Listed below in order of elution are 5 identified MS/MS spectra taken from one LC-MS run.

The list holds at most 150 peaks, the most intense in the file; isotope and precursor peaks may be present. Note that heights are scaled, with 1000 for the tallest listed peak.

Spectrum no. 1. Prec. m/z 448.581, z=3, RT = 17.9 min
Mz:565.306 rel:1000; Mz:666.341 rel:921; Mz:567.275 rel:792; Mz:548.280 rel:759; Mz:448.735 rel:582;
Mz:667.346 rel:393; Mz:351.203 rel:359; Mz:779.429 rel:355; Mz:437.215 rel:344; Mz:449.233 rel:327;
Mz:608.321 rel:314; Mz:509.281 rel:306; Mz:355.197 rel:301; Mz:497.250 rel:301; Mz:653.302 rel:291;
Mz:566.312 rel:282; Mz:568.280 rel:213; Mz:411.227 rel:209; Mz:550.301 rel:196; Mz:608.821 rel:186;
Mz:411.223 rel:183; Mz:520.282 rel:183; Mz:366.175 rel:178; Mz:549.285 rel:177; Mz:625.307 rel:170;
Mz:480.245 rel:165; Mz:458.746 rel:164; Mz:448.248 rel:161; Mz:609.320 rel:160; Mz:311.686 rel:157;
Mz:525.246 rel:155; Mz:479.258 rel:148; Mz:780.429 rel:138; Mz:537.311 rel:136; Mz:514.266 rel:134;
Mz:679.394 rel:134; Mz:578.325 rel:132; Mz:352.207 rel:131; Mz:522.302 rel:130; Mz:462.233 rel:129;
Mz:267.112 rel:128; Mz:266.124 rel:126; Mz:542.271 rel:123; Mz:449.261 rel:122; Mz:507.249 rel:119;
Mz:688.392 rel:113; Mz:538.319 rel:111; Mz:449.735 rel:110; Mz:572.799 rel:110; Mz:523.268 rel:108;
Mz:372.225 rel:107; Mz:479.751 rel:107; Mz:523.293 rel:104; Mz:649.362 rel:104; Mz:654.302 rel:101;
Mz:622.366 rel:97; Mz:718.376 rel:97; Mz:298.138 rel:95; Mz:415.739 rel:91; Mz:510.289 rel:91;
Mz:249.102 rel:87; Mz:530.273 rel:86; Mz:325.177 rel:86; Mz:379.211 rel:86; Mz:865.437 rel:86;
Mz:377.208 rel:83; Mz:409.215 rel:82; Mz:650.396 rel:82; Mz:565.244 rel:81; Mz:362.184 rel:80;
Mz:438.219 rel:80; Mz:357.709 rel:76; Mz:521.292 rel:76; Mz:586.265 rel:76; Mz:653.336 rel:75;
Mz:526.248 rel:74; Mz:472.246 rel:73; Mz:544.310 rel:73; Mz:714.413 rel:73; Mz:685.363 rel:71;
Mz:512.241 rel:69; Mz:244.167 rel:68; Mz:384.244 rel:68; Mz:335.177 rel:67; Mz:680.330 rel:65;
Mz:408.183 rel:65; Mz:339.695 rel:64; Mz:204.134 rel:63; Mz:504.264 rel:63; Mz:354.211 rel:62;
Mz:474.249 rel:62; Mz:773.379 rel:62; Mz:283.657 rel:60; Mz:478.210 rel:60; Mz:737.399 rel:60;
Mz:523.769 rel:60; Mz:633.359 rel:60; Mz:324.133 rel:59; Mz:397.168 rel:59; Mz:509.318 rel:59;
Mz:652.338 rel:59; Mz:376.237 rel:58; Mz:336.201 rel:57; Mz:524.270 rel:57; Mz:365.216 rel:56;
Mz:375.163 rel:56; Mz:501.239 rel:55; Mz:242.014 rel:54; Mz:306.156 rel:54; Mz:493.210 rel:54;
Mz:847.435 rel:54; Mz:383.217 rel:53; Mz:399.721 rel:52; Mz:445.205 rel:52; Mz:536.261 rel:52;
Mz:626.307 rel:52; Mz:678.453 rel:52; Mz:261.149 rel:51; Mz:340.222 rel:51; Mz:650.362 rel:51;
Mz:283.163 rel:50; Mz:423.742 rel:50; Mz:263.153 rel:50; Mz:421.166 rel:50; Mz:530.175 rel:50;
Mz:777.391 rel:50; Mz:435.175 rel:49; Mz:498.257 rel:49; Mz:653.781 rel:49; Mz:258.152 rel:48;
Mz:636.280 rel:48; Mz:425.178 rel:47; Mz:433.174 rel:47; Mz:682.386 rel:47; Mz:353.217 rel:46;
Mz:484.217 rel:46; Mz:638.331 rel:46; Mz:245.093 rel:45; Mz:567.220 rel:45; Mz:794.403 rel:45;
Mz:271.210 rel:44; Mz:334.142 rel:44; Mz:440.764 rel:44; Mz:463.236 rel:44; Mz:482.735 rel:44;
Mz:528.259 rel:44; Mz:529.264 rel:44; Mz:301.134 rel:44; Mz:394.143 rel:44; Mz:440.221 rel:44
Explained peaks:
m/z 204.134: y2
m/z 351.203: y3
m/z 480.245: y4
m/z 567.275: y5
m/z 666.341: y6
m/z 779.429: y7
m/z 458.746: y8^2
m/z 523.268: y9^2
m/z 572.799: y10^2
m/z 608.321: y11^2
m/z 565.306: b5
m/z 283.163: b5^2
m/z 339.695: b6^2
m/z 462.233: y4-H2O
m/z 514.266: y9-H2O^2
m/z 411.223: b4-NH3
m/z 548.280: b5-NH3
m/z 423.742: b8-H2O^2
m/z 271.210: a3
m/z 537.311: a5
m/z 366.175: int VEH
m/z 437.215: int AVEH
m/z 479.258: int VEHI
m/z 352.207: y3 iso1
m/z 438.219: int AVEH iso1
m/z 463.236: y4-H2O iso1
m/z 523.769: y9^2 iso1
m/z 524.270: y9^2 iso2
m/z 549.285: b5-NH3 iso1
m/z 566.312: b5 iso1
m/z 568.280: y5 iso1
m/z 608.821: y11^2 iso1
m/z 609.320: y11^2 iso2
m/z 667.346: y6 iso1
m/z 780.429: y7 iso1
Proposed peptides:
1. KAVEHIVSEFGK: very high, 99%
Mods: none
Bond coverage: 10 of 11
Neutral mass: 1342.721 Da

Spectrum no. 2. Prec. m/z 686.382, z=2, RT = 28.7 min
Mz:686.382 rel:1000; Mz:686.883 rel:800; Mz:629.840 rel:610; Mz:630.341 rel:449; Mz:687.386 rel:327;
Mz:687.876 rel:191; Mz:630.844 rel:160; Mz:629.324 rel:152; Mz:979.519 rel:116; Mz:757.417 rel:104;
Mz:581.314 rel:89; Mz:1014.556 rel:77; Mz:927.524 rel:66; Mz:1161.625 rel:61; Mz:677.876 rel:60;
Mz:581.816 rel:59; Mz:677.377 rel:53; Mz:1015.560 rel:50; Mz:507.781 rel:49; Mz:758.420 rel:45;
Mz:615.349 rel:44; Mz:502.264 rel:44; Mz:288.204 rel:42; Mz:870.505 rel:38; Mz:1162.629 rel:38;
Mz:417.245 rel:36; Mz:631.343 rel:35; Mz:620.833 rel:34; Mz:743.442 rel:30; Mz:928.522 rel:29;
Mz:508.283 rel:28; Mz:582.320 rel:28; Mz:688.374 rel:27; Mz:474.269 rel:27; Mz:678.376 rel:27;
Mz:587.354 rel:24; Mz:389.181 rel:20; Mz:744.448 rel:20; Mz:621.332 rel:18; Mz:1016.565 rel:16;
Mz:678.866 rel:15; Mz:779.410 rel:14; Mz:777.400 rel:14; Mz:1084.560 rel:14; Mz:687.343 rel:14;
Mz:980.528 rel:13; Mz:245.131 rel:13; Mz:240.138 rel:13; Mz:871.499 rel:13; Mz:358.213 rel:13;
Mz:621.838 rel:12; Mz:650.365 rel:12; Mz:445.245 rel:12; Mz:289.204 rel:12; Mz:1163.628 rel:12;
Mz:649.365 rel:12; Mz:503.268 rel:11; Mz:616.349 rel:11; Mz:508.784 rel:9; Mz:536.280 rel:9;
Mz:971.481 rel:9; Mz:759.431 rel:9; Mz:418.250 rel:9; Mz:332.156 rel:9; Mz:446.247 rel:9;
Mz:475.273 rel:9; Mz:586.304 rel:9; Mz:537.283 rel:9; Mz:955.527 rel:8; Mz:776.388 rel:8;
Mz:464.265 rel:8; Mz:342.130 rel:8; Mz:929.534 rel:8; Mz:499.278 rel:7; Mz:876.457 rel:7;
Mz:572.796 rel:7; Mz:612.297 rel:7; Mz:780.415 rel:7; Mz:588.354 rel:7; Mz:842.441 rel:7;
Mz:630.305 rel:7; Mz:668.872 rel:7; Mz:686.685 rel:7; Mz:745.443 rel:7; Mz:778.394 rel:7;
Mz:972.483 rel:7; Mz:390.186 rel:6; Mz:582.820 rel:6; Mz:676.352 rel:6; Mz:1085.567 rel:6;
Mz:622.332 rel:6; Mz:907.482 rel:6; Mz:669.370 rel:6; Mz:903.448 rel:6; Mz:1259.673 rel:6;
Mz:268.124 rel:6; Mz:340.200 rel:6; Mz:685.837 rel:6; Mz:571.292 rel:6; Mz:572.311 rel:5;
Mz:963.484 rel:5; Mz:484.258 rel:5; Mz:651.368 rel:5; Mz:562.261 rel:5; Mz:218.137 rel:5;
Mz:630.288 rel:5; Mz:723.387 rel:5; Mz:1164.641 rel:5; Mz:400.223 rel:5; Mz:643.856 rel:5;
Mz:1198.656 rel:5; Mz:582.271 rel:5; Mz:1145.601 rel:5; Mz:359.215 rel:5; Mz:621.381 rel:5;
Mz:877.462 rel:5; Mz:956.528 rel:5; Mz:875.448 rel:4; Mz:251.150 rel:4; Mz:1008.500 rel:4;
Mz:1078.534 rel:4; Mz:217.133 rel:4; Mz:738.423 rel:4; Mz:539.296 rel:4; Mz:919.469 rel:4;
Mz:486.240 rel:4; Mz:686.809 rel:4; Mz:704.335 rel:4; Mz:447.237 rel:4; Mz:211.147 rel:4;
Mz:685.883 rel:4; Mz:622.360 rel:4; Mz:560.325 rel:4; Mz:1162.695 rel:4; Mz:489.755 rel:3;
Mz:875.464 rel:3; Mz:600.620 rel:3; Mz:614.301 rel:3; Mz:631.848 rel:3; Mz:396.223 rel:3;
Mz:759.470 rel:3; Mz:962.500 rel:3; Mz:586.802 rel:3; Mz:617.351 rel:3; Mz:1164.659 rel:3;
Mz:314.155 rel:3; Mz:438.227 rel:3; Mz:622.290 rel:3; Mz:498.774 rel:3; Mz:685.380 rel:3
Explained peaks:
m/z 288.204: y2
m/z 417.245: y3
m/z 629.324: y5
m/z 757.417: y6
m/z 870.505: y7
m/z 927.524: y8
m/z 464.265: y8^2
m/z 1014.556: y9
m/z 507.781: y9^2
m/z 1161.625: y10
m/z 581.314: y10^2
m/z 629.840: y11^2
m/z 358.213: b3
m/z 445.245: b4
m/z 502.264: b5
m/z 615.349: b6
m/z 743.442: b7
m/z 955.527: b9
m/z 1084.560: b10
m/z 400.223: y3-NH3
m/z 612.297: y5-NH3
m/z 498.774: y9-H2O^2
m/z 572.311: y10-H2O^2
m/z 572.796: y10-NH3^2
m/z 620.833: y11-H2O^2
m/z 340.200: b3-H2O
m/z 484.258: b5-H2O
m/z 474.269: a5
m/z 587.354: a6
m/z 677.377: prec-H2O^2
m/z 677.876: prec-NH3^2
m/z 686.382: prec^2
m/z 342.130: int PDE
m/z 389.181: int PFSG
m/z 359.215: b3 iso1
m/z 390.186: int PFSG iso1
m/z 418.250: y3 iso1
m/z 475.273: a5 iso1
m/z 503.268: b5 iso1
m/z 508.283: y9^2 iso1
m/z 508.784: y9^2 iso2
m/z 581.816: y10^2 iso1
m/z 582.320: y10^2 iso2
m/z 582.820: y10^2 iso3
m/z 588.354: a6 iso1
m/z 616.349: b6 iso1
m/z 617.351: b6 iso2
m/z 621.332: y11-H2O^2 iso1
m/z 621.838: y11-H2O^2 iso2
m/z 630.341: y11^2 iso1
m/z 630.844: y11^2 iso2
m/z 631.343: y11^2 iso3
m/z 678.376: prec-NH3^2 iso1
m/z 686.883: prec^2 iso1
m/z 687.386: prec^2 iso2
m/z 744.448: b7 iso1
m/z 758.420: y6 iso1
m/z 928.522: y8 iso1
m/z 929.534: y8 iso2
m/z 956.528: b9 iso1
m/z 1015.560: y9 iso1
m/z 1016.565: y9 iso2
m/z 1085.567: b10 iso1
m/z 1162.629: y10 iso1
m/z 1163.628: y10 iso2
m/z 1164.641: y10 iso3
Proposed peptides:
1. IPFSGIKPDEIR: very high, 99%
Mods: none
Bond coverage: 9 of 11
Neutral mass: 1370.749 Da
Probably mixed in: HLLNGIEQADSVTIDYHK, charge 3, m/z 685.01; its peaks: b2 251.150, y3 447.237, y4 562.261, y6 776.388, y7 875.464

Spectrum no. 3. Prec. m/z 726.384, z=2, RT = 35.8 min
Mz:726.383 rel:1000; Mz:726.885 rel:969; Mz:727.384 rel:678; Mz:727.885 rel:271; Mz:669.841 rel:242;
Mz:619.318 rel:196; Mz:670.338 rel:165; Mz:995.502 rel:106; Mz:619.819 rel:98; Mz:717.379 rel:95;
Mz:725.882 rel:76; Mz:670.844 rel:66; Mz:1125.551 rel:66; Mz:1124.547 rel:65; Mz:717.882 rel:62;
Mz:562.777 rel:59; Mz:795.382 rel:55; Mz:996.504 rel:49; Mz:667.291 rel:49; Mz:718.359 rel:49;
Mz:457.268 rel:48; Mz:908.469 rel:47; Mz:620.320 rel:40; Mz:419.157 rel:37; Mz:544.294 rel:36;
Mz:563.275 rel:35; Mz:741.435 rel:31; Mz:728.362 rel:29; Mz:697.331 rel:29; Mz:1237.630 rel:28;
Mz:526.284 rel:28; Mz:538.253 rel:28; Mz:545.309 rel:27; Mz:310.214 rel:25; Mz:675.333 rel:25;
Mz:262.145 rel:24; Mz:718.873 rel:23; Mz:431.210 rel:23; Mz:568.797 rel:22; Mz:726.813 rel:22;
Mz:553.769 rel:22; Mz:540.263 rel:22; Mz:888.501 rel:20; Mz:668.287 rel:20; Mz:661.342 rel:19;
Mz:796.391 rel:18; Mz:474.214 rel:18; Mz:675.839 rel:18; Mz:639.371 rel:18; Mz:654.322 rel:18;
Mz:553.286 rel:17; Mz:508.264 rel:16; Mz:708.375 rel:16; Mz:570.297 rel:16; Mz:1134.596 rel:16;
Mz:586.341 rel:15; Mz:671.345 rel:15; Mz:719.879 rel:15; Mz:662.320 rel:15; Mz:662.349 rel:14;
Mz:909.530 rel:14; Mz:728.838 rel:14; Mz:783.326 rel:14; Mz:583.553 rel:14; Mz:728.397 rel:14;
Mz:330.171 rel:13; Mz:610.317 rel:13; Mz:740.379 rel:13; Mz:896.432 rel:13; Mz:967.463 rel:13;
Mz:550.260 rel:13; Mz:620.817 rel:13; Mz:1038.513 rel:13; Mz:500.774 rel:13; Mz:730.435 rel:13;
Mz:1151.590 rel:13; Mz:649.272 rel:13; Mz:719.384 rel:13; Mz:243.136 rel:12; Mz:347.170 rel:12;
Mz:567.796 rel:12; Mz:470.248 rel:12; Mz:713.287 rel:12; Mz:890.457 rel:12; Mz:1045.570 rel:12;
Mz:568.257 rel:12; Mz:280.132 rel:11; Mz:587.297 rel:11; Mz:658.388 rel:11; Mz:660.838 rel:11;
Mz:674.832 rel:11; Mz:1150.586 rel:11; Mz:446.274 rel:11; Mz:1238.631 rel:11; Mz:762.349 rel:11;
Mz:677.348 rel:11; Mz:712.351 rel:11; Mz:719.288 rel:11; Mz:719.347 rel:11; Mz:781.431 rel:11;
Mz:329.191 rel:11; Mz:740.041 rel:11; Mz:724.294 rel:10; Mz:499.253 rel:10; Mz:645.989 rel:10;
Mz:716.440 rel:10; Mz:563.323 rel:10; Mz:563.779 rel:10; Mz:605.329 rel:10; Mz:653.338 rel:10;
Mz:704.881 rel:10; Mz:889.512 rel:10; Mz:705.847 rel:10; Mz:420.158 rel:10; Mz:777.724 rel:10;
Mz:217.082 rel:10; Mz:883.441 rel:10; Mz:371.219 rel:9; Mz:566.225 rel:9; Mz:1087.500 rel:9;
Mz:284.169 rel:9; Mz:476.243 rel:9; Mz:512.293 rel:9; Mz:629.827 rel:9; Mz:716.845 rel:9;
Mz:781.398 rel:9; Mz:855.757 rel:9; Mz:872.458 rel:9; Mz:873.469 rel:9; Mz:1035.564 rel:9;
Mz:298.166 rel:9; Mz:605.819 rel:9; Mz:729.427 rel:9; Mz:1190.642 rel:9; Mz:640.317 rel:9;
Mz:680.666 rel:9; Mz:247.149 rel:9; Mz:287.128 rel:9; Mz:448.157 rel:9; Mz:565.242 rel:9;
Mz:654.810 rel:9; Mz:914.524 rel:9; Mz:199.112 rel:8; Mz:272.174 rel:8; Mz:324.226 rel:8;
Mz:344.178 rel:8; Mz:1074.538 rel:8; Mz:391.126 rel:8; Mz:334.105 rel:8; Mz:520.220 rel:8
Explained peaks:
m/z 538.253: y4
m/z 667.291: y5
m/z 795.382: y6
m/z 908.469: y7
m/z 995.502: y8
m/z 1124.547: y9
m/z 562.777: y9^2
m/z 1237.630: y10
m/z 619.318: y10^2
m/z 669.841: y11^2
m/z 457.268: b4
m/z 544.294: b5
m/z 914.524: b8
m/z 653.338: b11^2
m/z 890.457: y7-H2O
m/z 553.769: y9-H2O^2
m/z 610.317: y10-H2O^2
m/z 660.838: y11-H2O^2
m/z 310.214: b3-H2O
m/z 526.284: b5-H2O
m/z 639.371: b6-H2O
m/z 587.297: b10-NH3^2
m/z 717.379: prec-H2O^2
m/z 726.383: prec^2
m/z 217.082: int ES
m/z 431.210: int TIES
m/z 563.275: y9^2 iso1
m/z 563.779: y9^2 iso2
m/z 619.819: y10^2 iso1
m/z 620.320: y10^2 iso2
m/z 620.817: y10^2 iso3
m/z 670.338: y11^2 iso1
m/z 670.844: y11^2 iso2
m/z 671.345: y11^2 iso3
m/z 717.882: prec-H2O^2 iso1
m/z 726.885: prec^2 iso1
m/z 727.384: prec^2 iso2
m/z 727.885: prec^2 iso3
m/z 796.391: y6 iso1
m/z 996.504: y8 iso1
m/z 1125.551: y9 iso1
m/z 1238.631: y10 iso1
Proposed peptides:
1. ITIESLKEEFDK: very high, 99%
Mods: none
Bond coverage: 9 of 11
Neutral mass: 1450.753 Da

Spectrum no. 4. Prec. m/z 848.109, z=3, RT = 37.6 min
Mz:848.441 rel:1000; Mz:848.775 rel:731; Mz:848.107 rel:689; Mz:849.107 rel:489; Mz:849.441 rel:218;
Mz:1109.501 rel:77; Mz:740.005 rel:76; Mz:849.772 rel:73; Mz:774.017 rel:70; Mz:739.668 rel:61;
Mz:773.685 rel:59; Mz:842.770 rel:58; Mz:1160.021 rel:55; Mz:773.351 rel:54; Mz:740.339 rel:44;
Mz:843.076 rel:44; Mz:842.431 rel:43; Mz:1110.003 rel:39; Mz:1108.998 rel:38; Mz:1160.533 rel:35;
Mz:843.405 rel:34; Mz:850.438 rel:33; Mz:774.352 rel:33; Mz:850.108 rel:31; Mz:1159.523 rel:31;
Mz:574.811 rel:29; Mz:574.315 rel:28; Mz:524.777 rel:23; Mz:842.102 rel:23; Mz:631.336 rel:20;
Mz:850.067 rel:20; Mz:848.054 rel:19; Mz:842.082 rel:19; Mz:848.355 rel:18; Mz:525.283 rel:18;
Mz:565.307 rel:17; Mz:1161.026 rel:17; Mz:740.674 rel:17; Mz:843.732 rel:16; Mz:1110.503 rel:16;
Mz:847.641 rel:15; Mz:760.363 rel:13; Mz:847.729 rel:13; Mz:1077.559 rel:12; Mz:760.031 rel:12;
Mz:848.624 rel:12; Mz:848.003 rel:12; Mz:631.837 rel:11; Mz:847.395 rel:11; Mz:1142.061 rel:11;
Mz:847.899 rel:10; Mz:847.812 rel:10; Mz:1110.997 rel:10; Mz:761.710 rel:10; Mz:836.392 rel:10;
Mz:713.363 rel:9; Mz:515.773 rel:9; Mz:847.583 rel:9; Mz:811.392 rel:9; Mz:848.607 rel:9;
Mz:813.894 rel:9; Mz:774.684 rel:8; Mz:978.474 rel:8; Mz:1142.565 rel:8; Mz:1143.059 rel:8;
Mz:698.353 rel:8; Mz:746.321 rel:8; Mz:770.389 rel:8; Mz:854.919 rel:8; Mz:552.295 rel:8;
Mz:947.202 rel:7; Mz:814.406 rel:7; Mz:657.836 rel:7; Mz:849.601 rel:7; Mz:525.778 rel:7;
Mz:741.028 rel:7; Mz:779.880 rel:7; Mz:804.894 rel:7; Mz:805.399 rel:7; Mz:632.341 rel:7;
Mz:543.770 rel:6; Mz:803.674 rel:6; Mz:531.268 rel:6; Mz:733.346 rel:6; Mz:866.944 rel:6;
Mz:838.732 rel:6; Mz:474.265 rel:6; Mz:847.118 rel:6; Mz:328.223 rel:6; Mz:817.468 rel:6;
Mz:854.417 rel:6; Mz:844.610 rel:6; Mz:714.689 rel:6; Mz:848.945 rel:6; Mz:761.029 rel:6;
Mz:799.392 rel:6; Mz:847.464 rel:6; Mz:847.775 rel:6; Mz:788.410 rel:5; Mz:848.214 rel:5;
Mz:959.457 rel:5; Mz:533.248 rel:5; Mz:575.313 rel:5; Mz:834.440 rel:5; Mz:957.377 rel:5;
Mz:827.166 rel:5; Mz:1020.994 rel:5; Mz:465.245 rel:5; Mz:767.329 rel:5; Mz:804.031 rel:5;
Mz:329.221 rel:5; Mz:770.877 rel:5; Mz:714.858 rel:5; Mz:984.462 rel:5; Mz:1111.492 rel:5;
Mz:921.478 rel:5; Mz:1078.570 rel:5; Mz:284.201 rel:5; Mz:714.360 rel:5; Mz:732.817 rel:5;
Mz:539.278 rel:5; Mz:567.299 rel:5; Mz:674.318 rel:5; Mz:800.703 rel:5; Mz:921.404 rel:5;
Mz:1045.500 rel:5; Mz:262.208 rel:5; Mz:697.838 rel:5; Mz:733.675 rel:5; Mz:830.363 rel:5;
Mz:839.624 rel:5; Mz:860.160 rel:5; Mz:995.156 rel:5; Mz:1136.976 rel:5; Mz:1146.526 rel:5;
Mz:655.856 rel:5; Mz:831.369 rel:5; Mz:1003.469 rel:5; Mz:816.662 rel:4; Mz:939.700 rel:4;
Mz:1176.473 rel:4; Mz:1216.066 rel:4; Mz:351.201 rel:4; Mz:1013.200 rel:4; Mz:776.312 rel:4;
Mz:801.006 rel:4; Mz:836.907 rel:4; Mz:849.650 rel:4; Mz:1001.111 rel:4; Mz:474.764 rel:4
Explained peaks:
m/z 817.468: y7
m/z 698.353: y12^2
m/z 866.944: y15^2
m/z 474.265: b9^2
m/z 524.777: b10^2
m/z 574.315: b11^2
m/z 631.336: b12^2
m/z 770.389: b14^2
m/z 813.894: b15^2
m/z 1020.994: b19^2
m/z 1077.559: b20^2
m/z 1142.061: b21^2
m/z 465.245: b9-H2O^2
m/z 515.773: b10-H2O^2
m/z 565.307: b11-H2O^2
m/z 804.894: b15-H2O^2
m/z 854.417: b16-H2O^2
m/z 854.919: b16-NH3^2
m/z 842.102: prec-H2O^3
m/z 842.431: prec-NH3^3
m/z 848.107: prec^3
m/z 474.764: b9^2 iso1
m/z 525.283: b10^2 iso1
m/z 574.811: b11^2 iso1
m/z 575.313: b11^2 iso2
m/z 631.837: b12^2 iso1
m/z 632.341: b12^2 iso2
m/z 805.399: b15-H2O^2 iso1
m/z 842.770: prec-NH3^3 iso1
m/z 848.441: prec^3 iso1
m/z 848.775: prec^3 iso2
m/z 849.107: prec^3 iso3
m/z 1142.565: b21^2 iso1
m/z 1143.059: b21^2 iso2
Proposed peptides:
1. RIGEVPGTHTVNYDSVIDSIEIK: very high, 99%
Mods: none
Bond coverage: 11 of 22
Neutral mass: 2541.305 Da

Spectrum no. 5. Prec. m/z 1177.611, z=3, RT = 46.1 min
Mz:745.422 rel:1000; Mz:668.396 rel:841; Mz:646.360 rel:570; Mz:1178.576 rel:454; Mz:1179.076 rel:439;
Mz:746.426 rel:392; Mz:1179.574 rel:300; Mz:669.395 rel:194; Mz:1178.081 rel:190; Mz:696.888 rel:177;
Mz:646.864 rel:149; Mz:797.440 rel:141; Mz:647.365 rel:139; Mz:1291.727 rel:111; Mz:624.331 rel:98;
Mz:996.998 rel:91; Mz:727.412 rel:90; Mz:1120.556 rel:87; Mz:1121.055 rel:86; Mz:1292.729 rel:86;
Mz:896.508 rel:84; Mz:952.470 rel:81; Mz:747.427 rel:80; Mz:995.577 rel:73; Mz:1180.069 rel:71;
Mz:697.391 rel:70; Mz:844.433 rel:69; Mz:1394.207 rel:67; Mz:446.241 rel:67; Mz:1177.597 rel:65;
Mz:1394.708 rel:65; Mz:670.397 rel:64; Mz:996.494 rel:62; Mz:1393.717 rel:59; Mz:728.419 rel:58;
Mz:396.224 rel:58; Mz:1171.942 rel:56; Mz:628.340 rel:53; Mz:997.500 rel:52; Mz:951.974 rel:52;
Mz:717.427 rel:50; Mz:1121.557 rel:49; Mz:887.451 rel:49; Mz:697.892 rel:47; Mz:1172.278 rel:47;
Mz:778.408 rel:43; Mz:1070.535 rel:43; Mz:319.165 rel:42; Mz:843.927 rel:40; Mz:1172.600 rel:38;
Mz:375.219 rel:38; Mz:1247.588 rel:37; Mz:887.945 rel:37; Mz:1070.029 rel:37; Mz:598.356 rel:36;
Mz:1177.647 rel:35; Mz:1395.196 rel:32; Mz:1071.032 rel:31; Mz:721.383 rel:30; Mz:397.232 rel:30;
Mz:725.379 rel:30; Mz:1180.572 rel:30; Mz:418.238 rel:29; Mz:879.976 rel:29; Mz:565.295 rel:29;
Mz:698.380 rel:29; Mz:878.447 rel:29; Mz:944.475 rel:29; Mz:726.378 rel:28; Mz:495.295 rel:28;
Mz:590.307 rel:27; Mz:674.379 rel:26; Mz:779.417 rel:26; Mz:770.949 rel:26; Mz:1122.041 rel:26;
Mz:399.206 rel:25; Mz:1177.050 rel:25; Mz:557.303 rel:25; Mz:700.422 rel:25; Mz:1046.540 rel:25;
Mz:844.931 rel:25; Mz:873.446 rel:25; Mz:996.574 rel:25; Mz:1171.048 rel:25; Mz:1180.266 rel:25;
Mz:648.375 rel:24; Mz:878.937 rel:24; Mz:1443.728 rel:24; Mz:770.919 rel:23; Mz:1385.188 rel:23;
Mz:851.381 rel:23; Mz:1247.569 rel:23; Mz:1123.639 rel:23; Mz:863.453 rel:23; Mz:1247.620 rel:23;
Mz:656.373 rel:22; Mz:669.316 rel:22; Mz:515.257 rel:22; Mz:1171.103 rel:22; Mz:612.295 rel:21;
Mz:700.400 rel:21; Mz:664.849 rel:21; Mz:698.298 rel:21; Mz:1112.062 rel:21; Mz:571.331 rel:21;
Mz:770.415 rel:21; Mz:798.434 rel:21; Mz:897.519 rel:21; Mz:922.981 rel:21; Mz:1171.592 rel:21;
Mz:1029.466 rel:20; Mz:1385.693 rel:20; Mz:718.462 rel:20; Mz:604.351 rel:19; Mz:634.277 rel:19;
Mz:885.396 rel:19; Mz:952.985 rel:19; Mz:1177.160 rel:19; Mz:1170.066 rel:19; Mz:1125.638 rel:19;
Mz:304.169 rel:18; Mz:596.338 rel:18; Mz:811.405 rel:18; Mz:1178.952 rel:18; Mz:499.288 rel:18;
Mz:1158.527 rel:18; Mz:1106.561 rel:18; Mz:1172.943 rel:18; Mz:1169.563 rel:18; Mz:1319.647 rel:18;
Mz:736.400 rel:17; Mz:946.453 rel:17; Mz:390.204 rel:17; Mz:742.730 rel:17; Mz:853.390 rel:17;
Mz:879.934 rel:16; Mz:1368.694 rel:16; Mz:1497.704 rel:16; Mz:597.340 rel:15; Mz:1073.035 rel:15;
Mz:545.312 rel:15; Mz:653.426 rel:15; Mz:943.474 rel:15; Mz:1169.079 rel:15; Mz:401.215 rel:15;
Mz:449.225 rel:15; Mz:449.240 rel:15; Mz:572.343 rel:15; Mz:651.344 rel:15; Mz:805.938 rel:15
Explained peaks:
m/z 375.219: y3
m/z 668.396: y6
m/z 797.440: y7
m/z 896.508: y8
m/z 995.577: y9
m/z 1123.639: y11
m/z 1291.727: y13
m/z 696.888: y14^2
m/z 770.415: y15^2
m/z 805.938: y16^2
m/z 922.981: y18^2
m/z 1393.717: y27^2
m/z 304.169: b3
m/z 446.241: b5
m/z 646.360: b7
m/z 745.422: b8
m/z 1385.188: y27-NH3^2
m/z 515.257: b6-H2O
m/z 628.340: b7-H2O
m/z 727.412: b8-H2O
m/z 717.427: a8
m/z 1171.942: prec-NH3^3
m/z 396.224: int PAGAV
m/z 495.295: int PAGAVV
m/z 647.365: b7 iso1
m/z 669.395: y6 iso1
m/z 670.397: y6 iso2
m/z 697.391: y14^2 iso1
m/z 697.892: y14^2 iso2
m/z 728.419: b8-H2O iso1
m/z 746.426: b8 iso1
m/z 747.427: b8 iso2
m/z 770.919: y15^2 iso1
m/z 897.519: y8 iso1
m/z 996.574: y9 iso1
m/z 1172.278: prec-NH3^3 iso1
m/z 1292.729: y13 iso1
m/z 1385.693: y27-NH3^2 iso1
m/z 1394.207: y27^2 iso1
m/z 1394.708: y27^2 iso2
Proposed peptides:
1. FGVAASLVPGSNDLINMSFAFTPAGAVVEPPVEVK: high, 90%
Mods: none
Bond coverage: 15 of 34
Neutral mass: 3529.811 Da

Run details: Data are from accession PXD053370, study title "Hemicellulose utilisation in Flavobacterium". This one is from Flavobacterium sp. F52. Sample conditions: strain: DSM2064 (UW101); material: whole cells; medium: minimal A medium with xyloglucan. Enzyme used for proteolysis: trypsin. Instrument for these spectra: Orbitrap Fusion.